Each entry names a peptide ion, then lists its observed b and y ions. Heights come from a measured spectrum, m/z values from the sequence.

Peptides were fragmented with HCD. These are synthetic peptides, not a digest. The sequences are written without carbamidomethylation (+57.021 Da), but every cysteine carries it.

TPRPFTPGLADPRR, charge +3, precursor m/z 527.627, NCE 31
175.119 7 y1
214.640 100 y3^2
307.672 1 y5^2
355.209 2 b3
427.730 1 b8^2
428.273 5 y3
441.251 3 y8^2
484.272 1 b9^2
543.300 1 y4
599.330 2 b5
613.836 6 y11^2
614.337 6 y5
700.378 4 b6
703.881 2 b13^2
854.452 3 b8
1153.600 21 b11

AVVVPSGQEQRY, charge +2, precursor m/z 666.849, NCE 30
171.113 24 b2
270.181 68 b3
369.250 7 b4
466.241 2 y3
482.728 40 y8^2
532.262 8 y9^2
595.283 1 y4
780.363 4 y6
867.396 7 y7
964.448 100 y8
1063.517 11 y9
1162.585 5 y10

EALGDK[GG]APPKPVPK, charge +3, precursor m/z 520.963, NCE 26
147.113 3 y1
201.087 17 b2
244.166 13 y2
381.747 28 y7^2
417.266 4 y8^2
440.287 6 y4
538.335 17 y9^2
568.382 1 y5
595.848 18 y10^2
624.359 100 y11^2
659.362 1 b12^2
665.434 11 y6
680.901 48 y12^2
707.888 1 b13^2
716.420 5 y13^2
762.487 24 y7
799.394 3 b7
833.524 3 y8

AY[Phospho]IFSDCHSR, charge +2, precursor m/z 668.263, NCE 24
175.119 12 y1
262.151 17 y2
315.074 91 b2
399.210 9 y3
428.158 92 b3
454.688 4 y7^2
511.230 51 y8^2
559.241 33 y4
575.227 27 b4
632.744 16 y9^2
662.259 5 b5
674.267 36 y5
761.299 88 y6
777.286 8 b6
908.368 100 y7
1021.452 45 y8
1074.375 10 b8

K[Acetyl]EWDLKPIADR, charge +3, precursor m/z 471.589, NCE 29
175.119 10 y1
286.164 34 y5^2
300.155 22 b2
350.211 5 y6^2
361.183 14 y3
406.753 4 y7^2
464.267 4 y8^2
474.267 12 y4
486.235 7 b3
557.306 18 y9^2
571.320 100 y5
601.262 24 b4
621.828 8 y10^2
699.415 4 y6
714.346 4 b5
812.499 2 y7
927.526 2 y8

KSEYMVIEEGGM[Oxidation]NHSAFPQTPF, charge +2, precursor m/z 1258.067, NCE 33
166.086 4 y1
216.134 12 b2
263.139 100 y2
345.177 10 b3
364.187 65 y3
492.245 4 y4
508.240 18 b4
589.298 66 y5
639.281 32 b5
736.366 16 y6
738.349 54 b6
811.353 7 b14^2
851.433 37 b7
854.869 19 b15^2
890.387 22 b16^2
963.922 28 b17^2
980.476 19 b8
1031.495 9 y9
1109.518 12 b9

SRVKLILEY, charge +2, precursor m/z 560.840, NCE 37
182.081 62 y1
244.140 13 b2
292.698 23 b5^2
311.124 8 y2
343.209 11 b3
349.240 23 b6^2
405.782 6 b7^2
424.208 4 y3
470.303 7 b8^2
471.304 33 b4
584.388 82 b5
697.472 100 b6
810.556 44 b7
939.599 25 b8

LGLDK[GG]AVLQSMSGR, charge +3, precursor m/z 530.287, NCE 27
171.113 10 b2
175.119 2 y1
225.610 2 y4^2
232.140 5 y2
269.126 2 y5^2
284.197 3 b3
319.172 21 y3
333.155 7 y6^2
356.703 4 b6^2
389.697 10 y7^2
399.224 6 b4
406.237 8 b7^2
450.213 25 y4
462.779 5 b8^2
526.809 3 b9^2
537.245 100 y5
570.325 2 b10^2
595.819 6 y10^2
641.362 12 b5
653.333 9 y11^2
665.304 68 y6
709.875 8 y12^2
712.399 24 b6
738.385 16 y13^2
778.388 32 y7
811.467 53 b7
877.456 6 y8
924.551 14 b8
948.493 5 y9
1052.610 1 b9

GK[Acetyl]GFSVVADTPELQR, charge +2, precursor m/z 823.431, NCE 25
175.119 6 y1
228.134 27 b2
285.156 28 b3
303.178 7 y2
416.262 5 y3
432.224 14 b4
465.238 2 y8^2
519.256 9 b5
545.304 2 y4
564.306 2 y10^2
618.325 19 b6
642.357 40 y5
681.357 2 y12^2
709.867 3 y13^2
717.393 14 b7
743.405 38 y6
788.430 7 b8
794.920 2 y14^2
858.432 43 y7
903.457 7 b9
929.469 94 y8
1004.505 7 b10
1028.537 100 y9
1127.605 27 y10
1214.638 48 y11
1230.600 1 b12
1343.684 1 b13
1361.706 8 y12
1418.727 26 y13
1471.743 1 b14

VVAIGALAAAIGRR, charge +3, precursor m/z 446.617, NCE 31
175.119 7 y1
199.144 13 b2
270.181 6 b3
357.722 1 y7^2
414.264 2 y8^2
449.783 3 y9^2
478.293 31 y10^2
534.835 20 y11^2
570.354 100 y12^2
572.363 1 y5
619.888 14 y13^2
643.400 2 y6
714.437 2 y7

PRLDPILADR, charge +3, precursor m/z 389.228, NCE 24
175.119 13 y1
237.637 5 y4^2
241.640 21 b4^2
254.161 2 b2
290.146 5 y2
290.166 18 b5^2
342.706 1 y6^2
346.708 1 b6^2
361.183 40 y3
367.245 2 b3
474.267 100 y4
482.272 36 b4
579.325 58 b5
587.351 3 y5
684.404 3 y6
692.409 23 b6

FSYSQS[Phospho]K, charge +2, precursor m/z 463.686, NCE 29
147.113 47 y1
235.108 90 b2
314.111 14 y2
529.202 44 y4
692.265 74 y5
779.297 100 y6